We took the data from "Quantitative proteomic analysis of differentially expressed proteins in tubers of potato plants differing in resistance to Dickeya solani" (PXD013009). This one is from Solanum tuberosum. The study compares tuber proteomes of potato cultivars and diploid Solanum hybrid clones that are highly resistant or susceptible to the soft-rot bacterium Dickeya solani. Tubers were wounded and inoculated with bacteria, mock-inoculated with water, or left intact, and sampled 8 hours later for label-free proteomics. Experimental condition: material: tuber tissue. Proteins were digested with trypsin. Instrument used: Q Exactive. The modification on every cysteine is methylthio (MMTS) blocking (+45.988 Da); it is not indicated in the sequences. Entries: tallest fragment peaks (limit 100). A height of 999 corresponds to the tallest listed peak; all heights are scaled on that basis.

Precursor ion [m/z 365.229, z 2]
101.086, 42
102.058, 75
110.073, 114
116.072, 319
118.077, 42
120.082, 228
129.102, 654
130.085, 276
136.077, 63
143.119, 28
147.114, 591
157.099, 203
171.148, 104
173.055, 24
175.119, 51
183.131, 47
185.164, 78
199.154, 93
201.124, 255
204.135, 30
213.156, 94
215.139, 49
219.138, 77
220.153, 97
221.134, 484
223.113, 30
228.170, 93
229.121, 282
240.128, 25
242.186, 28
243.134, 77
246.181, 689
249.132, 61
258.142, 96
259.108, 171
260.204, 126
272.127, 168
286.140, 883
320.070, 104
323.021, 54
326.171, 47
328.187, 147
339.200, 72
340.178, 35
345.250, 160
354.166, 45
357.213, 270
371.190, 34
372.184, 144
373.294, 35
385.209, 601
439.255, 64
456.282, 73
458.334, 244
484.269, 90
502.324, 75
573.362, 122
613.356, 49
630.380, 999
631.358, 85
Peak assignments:
a2 129.102
y1-NH3 130.085
y1 147.114
b2 157.099
int GD 173.055
y2-H2O 228.170
y2 246.181
b3 272.127
int GDL 286.140
int DLV 328.187
y3 345.250
a4 357.213
b4 385.209
a5 456.282
y4 458.334
b5 484.269
y5 573.362
y6-NH3 613.356
y6 630.380
Matches: {"VGDLVVK": "almost certain"}
Chemical formula: C33H60N8O10
Theoretical neutral mass: 728.4432 Da
Bond coverage: 6 of 6
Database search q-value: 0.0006
Order not shown by the fragments: none